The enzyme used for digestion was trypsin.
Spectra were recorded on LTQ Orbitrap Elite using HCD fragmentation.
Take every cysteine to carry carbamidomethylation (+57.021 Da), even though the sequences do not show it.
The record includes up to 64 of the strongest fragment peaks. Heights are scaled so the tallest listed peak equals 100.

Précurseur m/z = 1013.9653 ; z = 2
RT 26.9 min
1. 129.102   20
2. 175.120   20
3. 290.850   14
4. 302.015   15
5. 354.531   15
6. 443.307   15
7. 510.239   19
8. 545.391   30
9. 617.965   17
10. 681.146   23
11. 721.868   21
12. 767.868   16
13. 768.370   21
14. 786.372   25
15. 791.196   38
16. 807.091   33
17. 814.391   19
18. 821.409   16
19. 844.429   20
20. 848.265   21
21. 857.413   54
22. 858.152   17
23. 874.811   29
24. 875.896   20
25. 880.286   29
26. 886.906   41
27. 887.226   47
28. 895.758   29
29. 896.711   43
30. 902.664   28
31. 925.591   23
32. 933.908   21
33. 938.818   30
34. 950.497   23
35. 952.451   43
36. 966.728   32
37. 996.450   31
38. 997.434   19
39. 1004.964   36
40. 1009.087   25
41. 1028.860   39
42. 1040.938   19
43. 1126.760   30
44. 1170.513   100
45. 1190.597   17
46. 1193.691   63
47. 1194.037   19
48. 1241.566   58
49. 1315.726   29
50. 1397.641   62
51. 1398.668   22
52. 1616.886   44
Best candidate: YLSEHGVAPQDFNSYGSR - 90%
Modifications: none
Chemical formula: C89H127N25O30
Monoisotopic mass: 2025.9181 Da
Intensity explained: 27%
Bond coverage: 6 of 17
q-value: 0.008
Precursor neutral mass: 2025.916 Da
Order not shown by the fragments: Y1-L2, S3-E4, G6-V7, P9-S17
Peak labels: y1 175.120, y10 1170.513, y11 1241.566, y13 1397.641, y14^2+ 767.868, y16^2+ 875.896, b7 786.372, b8 857.413, b7-H2O 768.370, precursor-H2O^2+ 1004.964